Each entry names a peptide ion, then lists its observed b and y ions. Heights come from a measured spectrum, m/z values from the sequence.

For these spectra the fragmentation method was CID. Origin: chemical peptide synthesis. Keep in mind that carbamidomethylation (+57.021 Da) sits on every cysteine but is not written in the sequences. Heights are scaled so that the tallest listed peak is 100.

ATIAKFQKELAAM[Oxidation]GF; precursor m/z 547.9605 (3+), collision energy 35
(166.086 3%) "y1+"
(173.092 3%) "b2+"
(223.108 9%) "y2+"
(357.213 2%) "b4+"
(370.143 5%) "y3+"
(441.180 4%) "y4+"
(441.723 2%) "y8++"
(485.308 1%) "b5+"
(509.290 1%) "b9++"
(512.217 8%) "y5+"
(565.832 9%) "b10++"
(601.351 5%) "b11++"
(636.869 5%) "b12++"
(643.334 3%) "y11++"
(678.853 28%) "y12++"
(710.387 30%) "b13++"
(735.395 100%) "y13++"
(738.898 42%) "b14++"
(760.435 4%) "b7+"
(785.919 4%) "y14++"

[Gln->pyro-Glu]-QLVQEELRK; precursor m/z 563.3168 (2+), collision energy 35
(225.123 2%) "b2+"
(303.214 16%) "y2+"
(324.192 25%) "b3+"
(401.725 24%) "y6++"
(416.298 40%) "y3+"
(451.259 47%) "y7++"
(452.250 9%) "b4+"
(490.264 1%) "b8++"
(507.801 2%) "y8++"
(545.341 62%) "y4+"
(581.293 13%) "b5+"
(674.383 100%) "y5+"
(710.336 6%) "b6+"
(802.442 51%) "y6+"
(901.510 3%) "y7+"
(979.521 30%) "b8+"

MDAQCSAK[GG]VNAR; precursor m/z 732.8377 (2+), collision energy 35
(246.156 12%) "y2+"
(247.075 12%) "b2+"
(318.112 14%) "b3+"
(360.199 65%) "y3+"
(386.725 2%) "y6++"
(430.241 3%) "y7++"
(446.170 16%) "b4+"
(459.267 94%) "y4+"
(510.256 18%) "y8++"
(553.242 3%) "b9++"
(574.285 12%) "y9++"
(606.201 17%) "b5+"
(610.263 85%) "b10++"
(645.782 2%) "b11++"
(667.318 30%) "y11++"
(693.233 12%) "b6+"
(701.405 68%) "y5+"
(764.270 13%) "b7+"
(772.442 40%) "y6+"
(859.474 87%) "y7+"
(1006.408 38%) "b8+"
(1019.505 100%) "y8+"
(1105.476 38%) "b9+"
(1147.564 6%) "y9+"
(1218.601 3%) "y10+"
(1219.519 12%) "b10+"
(1290.557 13%) "b11+"

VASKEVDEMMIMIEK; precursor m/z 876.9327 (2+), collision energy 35
(258.145 4%) "b3+"
(276.155 4%) "y2+"
(386.240 6%) "b4+"
(389.239 11%) "y3+"
(515.282 23%) "b5+"
(520.280 32%) "y4+"
(560.754 4%) "b10++"
(570.261 1%) "y9++"
(614.351 26%) "b6+"
(617.296 10%) "b11++"
(619.795 3%) "y10++"
(633.364 22%) "y5+"
(682.817 5%) "b12++"
(684.316 2%) "y11++"
(729.378 66%) "b7+"
(739.359 4%) "b13++"
(748.364 30%) "y12++"
(764.404 18%) "y6+"
(791.880 75%) "y13++"
(803.880 8%) "b14++"
(827.398 24%) "y14++"
(858.420 63%) "b8+"
(895.445 23%) "y7+"
(989.461 10%) "b9+"
(1024.488 100%) "y8+"
(1120.501 19%) "b10+"
(1139.515 70%) "y9+"
(1233.585 37%) "b11+"
(1238.583 69%) "y10+"
(1364.626 28%) "b12+"
(1367.625 76%) "y11+"
(1477.710 22%) "b13+"
(1495.720 2%) "y12+"
(1582.753 5%) "y13+"
(1606.753 12%) "b14+"

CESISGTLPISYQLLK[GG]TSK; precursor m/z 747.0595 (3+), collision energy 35
(234.145 2%) "y2+"
(290.081 18%) "b2+"
(335.193 18%) "y3+"
(377.113 13%) "b3+"
(402.253 1%) "y6++"
(466.282 7%) "y7++"
(490.197 5%) "b4+"
(547.814 4%) "y8++"
(577.330 36%) "y4+"
(591.330 10%) "y9++"
(634.250 4%) "b6+"
(647.872 2%) "y10++"
(690.414 41%) "y5+"
(696.398 48%) "y11++"
(735.298 5%) "b7+"
(752.940 4%) "y12++"
(803.499 26%) "y6+"
(848.382 13%) "b8+"
(875.491 62%) "y15++"
(931.557 29%) "y7+"
(945.435 8%) "b9+"
(952.993 4%) "b16++"
(975.549 100%) "y17++"
(1003.517 3%) "b17++"
(1040.070 8%) "y18++"
(1047.033 2%) "b18++"
(1058.519 6%) "b10+"
(1094.620 10%) "y8+"
(1145.551 4%) "b11+"
(1181.652 15%) "y9+"
(1294.737 2%) "y10+"
(1391.789 17%) "y11+"
(1436.673 2%) "b13+"
(1504.873 1%) "y12+"

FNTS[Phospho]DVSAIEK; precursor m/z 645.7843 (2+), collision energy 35
(262.119 37%) "b2+"
(274.158 3%) "y5++"
(276.155 43%) "y2+"
(363.166 9%) "b3+"
(381.206 2%) "y7++"
(389.239 35%) "y3+"
(460.277 35%) "y4+"
(464.705 5%) "y8++"
(515.229 38%) "y9++"
(530.165 48%) "b4+"
(547.309 100%) "y5+"
(572.250 30%) "y10++"
(744.260 15%) "b6+"
(761.404 26%) "y7+"
(831.292 13%) "b7+"
(902.329 14%) "b8+"
(928.402 21%) "y8+"
(1015.413 13%) "b9+"
(1029.450 68%) "y9+"
(1143.493 9%) "y10+"
(1144.456 8%) "b10+"

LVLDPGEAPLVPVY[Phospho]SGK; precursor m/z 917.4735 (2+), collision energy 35
(441.271 7%) "b4+"
(534.196 5%) "y4+"
(633.264 1%) "y5+"
(697.342 46%) "y13++"
(724.388 13%) "b7+"
(730.317 100%) "y6+"
(754.855 12%) "y14++"
(795.425 29%) "b8+"
(811.397 8%) "y15++"
(829.386 11%) "y7+"
(860.932 1%) "y16++"
(892.477 4%) "b9+"
(942.470 2%) "y8+"
(1005.562 7%) "b10+"
(1039.522 45%) "y9+"
(1104.630 73%) "b11+"
(1110.559 20%) "y10+"
(1296.624 3%) "y12+"
(1300.751 6%) "b13+"
(1393.676 30%) "y13+"
(1508.703 3%) "y14+"
(1543.781 1%) "b14+"

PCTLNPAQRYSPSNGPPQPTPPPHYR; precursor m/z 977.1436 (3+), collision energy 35
(335.177 2%) "y5++"
(338.182 2%) "y2+"
(359.138 4%) "b3+"
(383.703 5%) "y6++"
(472.222 3%) "b4+"
(475.241 2%) "y3+"
(572.294 8%) "y4+"
(586.265 10%) "b5+"
(595.309 2%) "y10++"
(643.836 22%) "y11++"
(644.809 18%) "b11++"
(669.347 9%) "y5+"
(672.346 5%) "y12++"
(683.318 3%) "b6+"
(693.335 2%) "b12++"
(729.368 3%) "y13++"
(736.851 2%) "b13++"
(754.355 2%) "b7+"
(766.399 60%) "y6+"
(772.884 1%) "y14++"
(793.873 2%) "b14++"
(821.410 34%) "y15++"
(822.383 15%) "b15++"
(864.926 6%) "y16++"
(867.447 4%) "y7+"
(870.910 8%) "b16++"
(882.414 3%) "b8+"
(919.436 2%) "b17++"
(946.458 12%) "y17++"
(964.500 56%) "y8+"
(983.465 3%) "b18++"
(1024.508 11%) "y18++"
(1031.992 2%) "b19++"
(1038.515 5%) "b9+"
(1082.516 25%) "b20++"
(1088.538 5%) "y19++"
(1092.558 4%) "y9+"
(1124.056 5%) "y20++"
(1131.042 2%) "b21++"
(1172.583 100%) "y21++"
(1179.568 3%) "b22++"
(1189.611 20%) "y10+"
(1201.578 6%) "b10+"
(1229.604 42%) "y22++"
(1286.664 22%) "y11+"
(1288.610 31%) "b11+"
(1296.624 9%) "b24++"
(1336.670 35%) "y24++"
(1343.686 6%) "y12+"
(1378.156 11%) "b25++"
(1416.685 4%) "y25++"
(1457.728 2%) "y13+"
(1472.695 2%) "b13+"
(1586.738 7%) "b14+"
(1641.813 1%) "y15+"
(1643.760 12%) "b15+"

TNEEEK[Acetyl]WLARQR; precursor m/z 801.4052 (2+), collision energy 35
(303.178 14%) "y2+"
(345.140 5%) "b3+"
(387.169 2%) "b6++"
(415.243 2%) "y6++"
(459.279 4%) "y3+"
(474.183 5%) "b4+"
(480.209 1%) "b7++"
(500.296 100%) "y7++"
(530.316 8%) "y4+"
(564.817 77%) "y8++"
(572.269 1%) "b9++"
(603.226 6%) "b5+"
(629.339 96%) "y9++"
(643.400 9%) "y5+"
(650.320 6%) "b10++"
(693.860 18%) "y10++"
(714.349 4%) "b11++"
(750.881 13%) "y11++"
(773.331 12%) "b6+"
(829.479 10%) "y6+"
(959.411 9%) "b7+"
(999.585 6%) "y7+"
(1072.495 9%) "b8+"
(1128.627 2%) "y8+"
(1143.532 6%) "b9+"
(1299.633 25%) "b10+"
(1427.691 32%) "b11+"

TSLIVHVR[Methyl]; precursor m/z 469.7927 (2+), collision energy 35
(189.087 13%) "b2+"
(262.669 6%) "y4++"
(288.203 12%) "y2+"
(302.171 28%) "b3+"
(319.211 10%) "y5++"
(375.753 79%) "y6++"
(415.255 24%) "b4+"
(419.269 18%) "y7++"
(425.262 54%) "y3+"
(514.324 8%) "b5+"
(524.330 100%) "y4+"
(637.414 54%) "y5+"
(651.382 6%) "b6+"
(750.451 28%) "b7+"